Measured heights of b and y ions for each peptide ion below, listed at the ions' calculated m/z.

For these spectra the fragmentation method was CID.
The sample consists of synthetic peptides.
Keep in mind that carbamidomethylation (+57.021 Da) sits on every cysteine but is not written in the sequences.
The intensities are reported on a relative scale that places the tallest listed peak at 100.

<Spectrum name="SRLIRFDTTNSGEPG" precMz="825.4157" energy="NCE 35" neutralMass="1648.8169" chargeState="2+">
<mz_array>244.140 302.135 357.224 359.156 444.756 446.188 470.309 495.280 545.804 560.231 602.825 626.410 646.341 647.307 661.279 674.852 703.849 739.373 762.326 773.478 781.900 787.900 877.353 888.505 989.553 1024.422 1090.600 1180.523 1204.643 1293.607 1348.697 1406.691 1477.739 1574.792</mz_array>
<intensity_array>0.5 0.1 0.8 0.1 13.2 0.5 1.4 0.5 1.2 0.4 5.6 3.9 2.9 0.4 1.8 9.0 0.8 100.0 4.4 2.4 1.3 3.2 0.1 28.9 0.5 0.3 0.3 0.9 0.2 1.1 0.4 2.3 0.5 0.1</intensity_array>
<ann>"b2" "y3" "b3" "y4" "b7++" "y5" "b4" "b8++" "b9++" "y6" "b10++" "b5" "b11++" "y12++" "y7" "b12++" "y13++" "b13++" "y8" "b6" "y14++" "b14++" "y9" "b7" "b8" "y10" "b9" "y11" "b10" "y12" "b12" "y13" "b13" "b14"</ann>
</Spectrum>

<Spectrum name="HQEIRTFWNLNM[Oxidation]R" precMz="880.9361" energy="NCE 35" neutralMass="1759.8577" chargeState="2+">
<mz_array>266.125 322.154 383.204 395.167 425.205 436.197 508.251 549.263 549.281 549.778 627.314 663.324 663.341 664.353 683.856 720.363 765.400 793.880 812.407 849.404 912.469 996.472 1097.520 1098.548 1212.591 1253.621 1325.675 1366.705 1439.718 1495.747 1586.753</mz_array>
<intensity_array>0.1 0.1 0.1 0.3 0.1 0.1 0.1 0.1 0.1 0.1 0.1 0.2 0.2 0.4 0.9 0.2 0.2 0.2 0.3 100.0 0.2 0.2 0.3 0.4 0.2 0.1 0.2 0.1 0.1 0.1 0.1</intensity_array>
<ann>"b2" "y2" "b6++" "b3" "y6++" "y3" "b4" "y8++" "y4" "b8++" "y9++" "y5" "b10++" "b5" "y10++" "b11++" "b6" "b12++" "y12++" "y6" "b7" "y7" "y8" "b8" "b9" "y9" "b10" "y10" "b11" "y11" "b12"</ann>
</Spectrum>

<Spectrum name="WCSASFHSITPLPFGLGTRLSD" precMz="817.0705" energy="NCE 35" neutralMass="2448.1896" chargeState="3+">
<mz_array>296.158 324.669 334.161 347.117 381.211 434.149 438.677 482.193 483.256 490.262 505.186 531.783 538.735 588.325 589.258 591.310 592.218 636.851 637.785 648.331 687.375 694.327 739.287 742.853 743.917 761.415 787.433 844.898 855.962 876.346 929.951 963.378 965.505 1008.531 1058.525 1062.558 1076.462 1115.067 1132.062 1158.583 1175.642 1177.510 1272.695 1274.562 1373.742 1387.646 1484.699 1486.826 1573.858 1631.767 1688.789 1857.986</mz_array>
<intensity_array>0.2 0.4 1.5 8.1 0.5 1.6 1.7 8.1 2.5 6.2 1.8 100.0 4.6 3.0 12.1 11.7 5.1 39.5 24.6 50.9 23.0 30.2 2.3 8.3 22.4 27.4 6.4 11.5 3.8 3.7 9.3 1.4 14.5 7.7 12.3 86.3 8.8 11.8 10.3 1.9 3.2 29.0 21.3 5.8 7.1 36.6 0.1 0.3 0.4 0.1 0.1 0.1</intensity_array>
<ann>"y5++" "y6++" "y3" "b2" "y7++" "b3" "b7++" "b8++" "y9++" "y4" "b4" "y10++" "b9++" "y11++" "b10++" "y5" "b5" "y12++" "b11++" "y6" "y13++" "b12++" "b6" "b13++" "y14++" "y7" "y15++" "b15++" "y16++" "b7" "b17++" "b8" "y9" "y19++" "b19++" "y10" "b9" "b20++" "y21++" "b21++" "y11" "b10" "y12" "b11" "y13" "b12" "b13" "y14" "y15" "b14" "b15" "y17"</ann>
</Spectrum>

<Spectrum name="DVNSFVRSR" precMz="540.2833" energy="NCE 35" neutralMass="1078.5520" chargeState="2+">
<mz_array>175.119 215.103 259.164 262.151 329.146 332.698 376.214 416.178 418.252 433.236 453.227 482.770 517.320 563.246 662.314 664.389 751.421 818.416 865.464 905.448</mz_array>
<intensity_array>2.0 2.4 0.1 1.9 1.3 1.3 3.4 2.9 0.9 5.8 0.1 100.0 2.3 0.3 0.7 1.4 1.1 1.8 1.3 2.5</intensity_array>
<ann>"y1" "b2" "y4++" "y2" "b3" "y5++" "y6++" "b4" "y3" "y7++" "b8++" "y8++" "y4" "b5" "b6" "y5" "y6" "b7" "y7" "b8"</ann>
</Spectrum>

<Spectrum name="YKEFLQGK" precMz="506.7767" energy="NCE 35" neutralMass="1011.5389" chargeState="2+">
<mz_array>147.113 204.134 223.142 292.166 332.193 341.184 361.198 405.213 421.208 425.245 445.277 568.277 592.345 681.361 721.388 809.419 849.483 866.441</mz_array>
<intensity_array>2.4 4.8 0.3 23.3 5.5 4.5 1.6 0.4 25.2 25.1 9.3 4.4 28.5 4.9 100.0 6.7 4.9 8.7</intensity_array>
<ann>"y1" "y2" "y4++" "b2" "y3" "b5++" "y6++" "b6++" "b3" "y7++" "y4" "b4" "y5" "b5" "y6" "b6" "y7" "b7"</ann>
</Spectrum>

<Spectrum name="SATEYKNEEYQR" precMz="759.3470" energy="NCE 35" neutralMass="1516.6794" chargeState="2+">
<mz_array>260.124 303.178 340.666 389.167 462.209 466.241 483.736 526.730 552.230 565.267 595.283 629.789 680.312 680.325 715.831 724.326 794.368 838.369 923.411 966.464 1052.453 1129.527 1215.516 1258.570 1343.575 1359.618 1430.655</mz_array>
<intensity_array>1.9 3.9 0.4 5.2 0.2 28.1 5.6 0.6 7.2 23.6 26.3 6.2 44.3 44.3 3.8 25.0 5.9 100.0 9.9 60.0 13.4 40.1 1.7 7.3 3.5 2.5 0.3</intensity_array>
<ann>"b3" "y2" "b6++" "b4" "b8++" "y3" "y7++" "b9++" "b5" "y8++" "y4" "y9++" "y10++" "b6" "y11++" "y5" "b7" "y6" "b8" "y7" "b9" "y8" "b10" "y9" "b11" "y10" "y11"</ann>
</Spectrum>

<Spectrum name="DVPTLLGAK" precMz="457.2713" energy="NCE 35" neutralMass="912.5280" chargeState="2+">
<mz_array>147.113 215.103 218.150 275.171 301.697 312.155 350.224 388.255 399.758 413.203 501.340 526.287 602.387 639.371 696.393 699.440 767.430</mz_array>
<intensity_array>0.1 15.5 0.1 0.7 0.1 0.3 100.0 0.6 0.1 0.2 0.5 0.3 0.9 0.7 0.1 50.3 0.3</intensity_array>
<ann>"y1" "b2" "y2" "y3" "y6++" "b3" "y7++" "y4" "y8++" "b4" "y5" "b5" "y6" "b6" "b7" "y7" "b8"</ann>
</Spectrum>